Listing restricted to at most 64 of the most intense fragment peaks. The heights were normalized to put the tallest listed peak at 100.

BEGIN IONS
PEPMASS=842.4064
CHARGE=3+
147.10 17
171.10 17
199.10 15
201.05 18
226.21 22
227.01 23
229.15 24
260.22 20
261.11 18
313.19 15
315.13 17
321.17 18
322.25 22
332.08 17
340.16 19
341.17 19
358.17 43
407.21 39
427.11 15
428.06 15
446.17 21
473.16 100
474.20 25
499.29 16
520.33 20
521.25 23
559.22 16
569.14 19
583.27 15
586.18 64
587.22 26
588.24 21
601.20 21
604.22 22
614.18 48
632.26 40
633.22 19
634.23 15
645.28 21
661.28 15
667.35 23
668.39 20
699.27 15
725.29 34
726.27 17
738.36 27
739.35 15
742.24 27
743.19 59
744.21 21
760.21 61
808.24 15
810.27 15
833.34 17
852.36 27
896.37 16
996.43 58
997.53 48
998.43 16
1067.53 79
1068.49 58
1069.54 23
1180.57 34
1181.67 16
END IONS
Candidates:
1. EDSNWQPMEDLLAGSNAFLFLK [99%]
Mods: none
Chemical formula: C114H169N27O36S
Monoisotopic mass: 2524.1944 Da
Error: +1.2 ppm
Matched intensity: 45%
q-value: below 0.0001
Protein match: Large ribosomal subunit protein uL10 (rplJ, Q119S8)
Protein's organism: Trichodesmium erythraeum
Precursor neutral mass: 2524.197 Da
Order not fixed by the main ion series: E1-S3, P7-L11, G14-S15
Labelled peaks: 147.10 = y(1) | 260.22 = y(2) | 407.21 = y(3) | 520.33 = y(4) | 667.35 = y(5) | 738.36 = y(6) | 852.36 = y(7) | 996.43 = y(9) | 1067.53 = y(10) | 1180.57 = y(11) | 332.08 = b(3) | 446.17 = b(4) | 632.26 = b(5) | 760.21 = b(6) | 227.01 = b(2)-H2O | 614.18 = b(5)-H2O | 742.24 = b(6)-H2O | 743.19 = b(6)-NH3 | 633.22 = b(5) isotope | 739.35 = y(6) isotope | 744.21 = b(6)-NH3 isotope | 1068.49 = y(10) isotope | 1181.67 = y(11) isotope

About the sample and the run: Taxonomy: Trichodesmium erythraeum IMS101. The sample: strain: IMS101. The proteins had been digested by trypsin. MS used: Orbitrap Fusion. Fragment m/z values are accurate only to about 0.5.